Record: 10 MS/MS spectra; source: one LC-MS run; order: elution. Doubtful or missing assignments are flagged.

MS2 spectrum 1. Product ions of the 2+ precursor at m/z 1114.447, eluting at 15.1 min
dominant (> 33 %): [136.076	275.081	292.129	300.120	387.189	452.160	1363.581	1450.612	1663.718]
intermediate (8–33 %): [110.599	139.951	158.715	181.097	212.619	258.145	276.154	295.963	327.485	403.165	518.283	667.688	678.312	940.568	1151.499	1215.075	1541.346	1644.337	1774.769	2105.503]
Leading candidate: YQC(+57.02)NPDSPDSNSANC(+57.02)IEEK
Conf.: 90%
Close rivals: -
Formula: C88H134N26O38S2; Bond coverage: 8 of 18
Assigned peaks:
136.076 imm(Y)
258.145 y2-H2O+
275.081 internal C(+57.02)N
276.154 y2+
292.129 b2+
300.120 internal PDS
387.189 y3-H2O+
403.165 internal C(+57.02)IE
452.160 b3+
518.283 y4+
678.312 y5+
1151.499 y10+
1363.581 y12+
1450.612 y13+

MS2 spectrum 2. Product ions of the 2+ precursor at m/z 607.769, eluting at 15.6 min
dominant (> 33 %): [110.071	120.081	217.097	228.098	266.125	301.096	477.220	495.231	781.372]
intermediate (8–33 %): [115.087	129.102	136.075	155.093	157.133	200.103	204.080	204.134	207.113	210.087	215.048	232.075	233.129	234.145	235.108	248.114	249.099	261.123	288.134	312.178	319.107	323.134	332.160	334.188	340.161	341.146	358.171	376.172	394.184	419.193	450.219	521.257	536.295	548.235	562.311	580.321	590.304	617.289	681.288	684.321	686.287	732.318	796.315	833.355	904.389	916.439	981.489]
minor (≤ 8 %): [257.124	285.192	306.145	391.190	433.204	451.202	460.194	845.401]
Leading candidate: FSALDM(+15.99)TNN(+0.98)GK
Conf.: 75%
Close rivals: FSALDM(+15.99)TN(+0.98)NGK - 5%; something else - 20%
Assigned peaks (top candidate):
120.081 imm(F)
129.102 y1-H2O+
204.134 y2+
207.113 a2+
217.097 b2-H2O+
235.108 b2+
288.134 b3-H2O+
306.145 b3+
341.146 y6++
433.204 y4+
617.289 y6-CH4SO+
681.288 b6+
732.318 y7-CH4SO+
796.315 y7+
845.401 y8-CH4SO+
916.439 y9-CH4SO+

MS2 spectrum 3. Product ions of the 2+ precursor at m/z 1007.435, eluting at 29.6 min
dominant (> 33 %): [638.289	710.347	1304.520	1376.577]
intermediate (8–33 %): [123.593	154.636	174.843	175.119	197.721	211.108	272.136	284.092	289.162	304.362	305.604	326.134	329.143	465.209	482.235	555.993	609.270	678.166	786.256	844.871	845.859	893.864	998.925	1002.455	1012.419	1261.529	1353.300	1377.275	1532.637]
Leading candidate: LN(-17.03)DRLDYEC(+57.02)VDGYENR
Conf.: 70%
Close rivals: something else - 30%
Assigned peaks:
175.119 y1+
211.108 b2+
272.136 y2-NH3+
289.162 y2+
326.134 b3+
465.209 b4-NH3+
482.235 b4+
638.289 y5+
710.347 b6+
844.871 y13++
893.864 y14-NH3++
998.925 precursor-NH3++
1002.455 b8+
1012.419 y8+
1304.520 y10+
1376.577 b11+
1532.637 y12+

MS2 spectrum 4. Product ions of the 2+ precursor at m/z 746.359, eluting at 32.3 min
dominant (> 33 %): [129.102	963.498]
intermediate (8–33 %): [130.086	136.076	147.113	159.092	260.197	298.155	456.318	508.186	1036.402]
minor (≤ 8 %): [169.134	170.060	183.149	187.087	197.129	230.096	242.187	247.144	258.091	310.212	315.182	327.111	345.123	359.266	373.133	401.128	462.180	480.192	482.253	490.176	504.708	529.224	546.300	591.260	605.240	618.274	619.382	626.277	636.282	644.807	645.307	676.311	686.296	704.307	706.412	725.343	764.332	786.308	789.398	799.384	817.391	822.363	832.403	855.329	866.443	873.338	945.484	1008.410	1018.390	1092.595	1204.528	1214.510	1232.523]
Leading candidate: C(+39.99)AWKPC(+57.02)SYPVIK
Conf.: 70%
Close rivals: something else - 30%
Assigned peaks:
129.102 y1-H2O+
130.086 y1-NH3+
136.076 imm(Y)
147.113 y1+
159.092 imm(W)
169.134 internal PV-CO
197.129 internal PV
230.096 internal PC(+57.02)-CO
242.187 y2-H2O+
258.091 internal PC(+57.02)
260.197 y2+
310.212 internal PVI
315.182 internal WK
327.111 internal PC(+57.02)S-H2O
345.123 internal PC(+57.02)S
359.266 y3+
373.133 a3+
401.128 b3+
456.318 y4+
482.253 y8++
508.186 internal PC(+57.02)SY
529.224 b4+
546.300 y9++
605.240 internal PC(+57.02)SYP
619.382 y5+
626.277 b5+
704.307 internal PC(+57.02)SYPV
706.412 y6+
786.308 b6+
855.329 b7-H2O+
866.443 y7+
873.338 b7+
945.484 y8-H2O+
963.498 y8+
1008.410 a8+
1018.390 b8-H2O+
1036.402 b8+
1204.528 a10+
1214.510 b10-H2O+
1232.523 b10+

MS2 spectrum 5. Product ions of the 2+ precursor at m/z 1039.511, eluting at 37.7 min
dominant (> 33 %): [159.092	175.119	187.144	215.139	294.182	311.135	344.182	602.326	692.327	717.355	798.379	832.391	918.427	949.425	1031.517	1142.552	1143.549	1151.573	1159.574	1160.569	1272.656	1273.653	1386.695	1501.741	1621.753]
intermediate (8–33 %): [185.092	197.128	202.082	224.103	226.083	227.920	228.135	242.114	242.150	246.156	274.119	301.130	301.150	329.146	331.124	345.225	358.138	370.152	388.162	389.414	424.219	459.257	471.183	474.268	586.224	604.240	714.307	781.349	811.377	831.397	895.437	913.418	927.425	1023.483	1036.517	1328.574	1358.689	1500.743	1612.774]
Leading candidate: TLEIPGNSDPNIIPEGDFK plus a sodium ion in place of a proton (+21.982 Da), site not determined
Conf.: 40%
Close rivals: something else - 60%
Assigned peaks:
187.144 a2+
197.128 b2-H2O+
215.139 b2+
294.182 y2+
344.182 b3+
692.327 y6+
811.377 y15++
949.425 b9+
1358.689 a13+
1386.695 b13+
1612.774 b15+
1621.753 y15+

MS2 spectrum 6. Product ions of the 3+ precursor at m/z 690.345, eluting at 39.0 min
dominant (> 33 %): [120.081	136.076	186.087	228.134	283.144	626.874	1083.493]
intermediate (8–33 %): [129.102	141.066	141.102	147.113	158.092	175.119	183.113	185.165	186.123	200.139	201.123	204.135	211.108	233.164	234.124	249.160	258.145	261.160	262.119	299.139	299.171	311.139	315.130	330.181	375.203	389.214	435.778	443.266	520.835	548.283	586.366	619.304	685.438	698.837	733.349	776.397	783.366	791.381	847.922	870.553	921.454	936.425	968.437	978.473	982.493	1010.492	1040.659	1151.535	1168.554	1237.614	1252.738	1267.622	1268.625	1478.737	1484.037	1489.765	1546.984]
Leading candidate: no peptide assigned

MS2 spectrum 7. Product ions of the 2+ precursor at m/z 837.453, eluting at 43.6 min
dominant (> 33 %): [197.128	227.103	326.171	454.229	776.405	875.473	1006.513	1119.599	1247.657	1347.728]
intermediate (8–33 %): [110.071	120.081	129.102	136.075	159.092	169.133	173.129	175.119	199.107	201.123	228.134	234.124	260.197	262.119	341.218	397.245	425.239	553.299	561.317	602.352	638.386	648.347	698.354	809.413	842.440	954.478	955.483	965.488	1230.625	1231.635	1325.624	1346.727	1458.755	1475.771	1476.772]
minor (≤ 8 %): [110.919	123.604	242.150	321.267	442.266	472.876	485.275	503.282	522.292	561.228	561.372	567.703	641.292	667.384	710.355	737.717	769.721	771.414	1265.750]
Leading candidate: VPEVQLMVQSSWLR at M+2
Conf.: 99%
Close rivals: -
Formula: C75H122N20O21S; Bond coverage: 10 of 13
Assigned peaks:
159.092 imm(W)
169.133 a2+
175.119 y1+
197.128 b2+
199.107 internal PE-CO
227.103 internal PE
228.134 internal VQ
242.150 internal QL
326.171 b3+
341.218 internal VQL
397.245 a4+
425.239 b4+
454.229 internal PEVQ
553.299 b5+
561.317 y4+
648.347 y5+
698.354 internal PEVQLM
776.405 y6+
875.473 y7+
1006.513 y8+
1119.599 y9+
1230.625 y10-NH3+
1231.635 y10-NH3+ 13C
1247.657 y10+
1346.727 y11+
1347.728 y11+ 13C
1458.755 y12-NH3+
1475.771 y12+
1476.772 y12+ 13C

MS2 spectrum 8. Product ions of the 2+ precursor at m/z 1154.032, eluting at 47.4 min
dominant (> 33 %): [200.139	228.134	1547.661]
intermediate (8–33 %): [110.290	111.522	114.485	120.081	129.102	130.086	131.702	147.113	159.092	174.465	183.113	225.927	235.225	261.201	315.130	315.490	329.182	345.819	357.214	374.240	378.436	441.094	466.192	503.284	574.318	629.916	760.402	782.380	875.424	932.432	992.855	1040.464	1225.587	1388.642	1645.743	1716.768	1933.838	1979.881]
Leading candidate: NLTDFAEQYSIQDWAENLK, carrying a sodium ion in place of a proton (+21.982 Da) at an undetermined site
Conf.: 90%
Close rivals: -
Assigned peaks:
120.081 imm(F)
129.102 y1-H2O+
130.086 y1-NH3+
147.113 y1+
159.092 imm(W)
200.139 a2+
228.134 b2+
315.130 internal AEN
329.182 b3+
357.214 y3-NH3+
374.240 y3+
466.192 internal SIQD(+21.98)
503.284 y4+
574.318 y5+
760.402 y6+
932.432 y15++
1040.464 y17++
1225.587 y10+
1388.642 y11+
1547.661 b13+
1645.743 y13+
1716.768 y14+
1933.838 b16+

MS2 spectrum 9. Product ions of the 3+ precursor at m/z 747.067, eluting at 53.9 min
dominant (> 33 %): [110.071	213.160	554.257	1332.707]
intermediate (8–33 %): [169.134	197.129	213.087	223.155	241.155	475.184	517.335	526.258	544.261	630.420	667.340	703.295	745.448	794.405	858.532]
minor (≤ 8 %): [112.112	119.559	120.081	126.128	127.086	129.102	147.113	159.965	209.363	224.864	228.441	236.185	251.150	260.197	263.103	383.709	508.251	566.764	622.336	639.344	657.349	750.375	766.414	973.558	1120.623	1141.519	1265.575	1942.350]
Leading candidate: (+26.02)-TLSSELHIPDFDIDLGTVLK
Conf.: 90%
Close rivals: -
Bond coverage: 13 of 19
Assigned peaks:
110.071 imm(H)
120.081 imm(F)
129.102 y1-H2O+
147.113 y1+
213.087 internal PD
213.160 a2+
223.155 internal LH-CO
241.155 b2+
251.150 internal LH
260.197 y2+
263.103 internal DF
475.184 internal PDFD
517.335 y5+
544.261 b5+
630.420 y6+
657.349 b6+
703.295 internal PDFDID
745.448 y7+
766.414 a7+
794.405 b7+
858.532 y8+
973.558 y9+
1120.623 y10+
1332.707 y12+

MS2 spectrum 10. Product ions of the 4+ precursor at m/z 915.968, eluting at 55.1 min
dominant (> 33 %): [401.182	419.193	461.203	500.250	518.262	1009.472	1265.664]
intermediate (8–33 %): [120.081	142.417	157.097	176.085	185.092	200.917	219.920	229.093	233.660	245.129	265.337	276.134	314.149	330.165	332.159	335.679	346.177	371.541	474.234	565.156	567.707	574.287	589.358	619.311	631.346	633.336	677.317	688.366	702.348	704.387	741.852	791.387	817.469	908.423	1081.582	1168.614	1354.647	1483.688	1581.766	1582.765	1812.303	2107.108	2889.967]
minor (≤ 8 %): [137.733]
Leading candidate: NNQN(+0.98)SIHVTPTFQVPFTDLQIPSYTLDLSEIK
Conf.: 70%
Close rivals: NNQ(+0.98)NSIHVTPTFQVPFTDLQIPSYTLDLSEIK - 10%; NN(+0.98)QNSIHVTPTFQVPFTDLQIPSYTLDLSEIK - 5%; something else - 15%
Assigned peaks (top candidate):
120.081 imm(F)
229.093 b2+
330.165 internal TDL
346.177 internal PTF
461.203 internal PFTD
474.234 internal PTFQ
574.287 internal PFTDL
589.358 y5+
633.336 y11++
677.317 internal PSYTLD
702.348 internal PFTDLQ
704.387 y6+
741.852 b13++
791.387 b14++
817.469 y7+
908.423 b8+
1009.472 b9+
1081.582 y9+
1168.614 y10+
1265.664 y11+
1354.647 b12+
1581.766 b14+
1582.765 b14+ 13C

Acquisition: For digestion, trypsin was used. These spectra were measured on Q Exactive.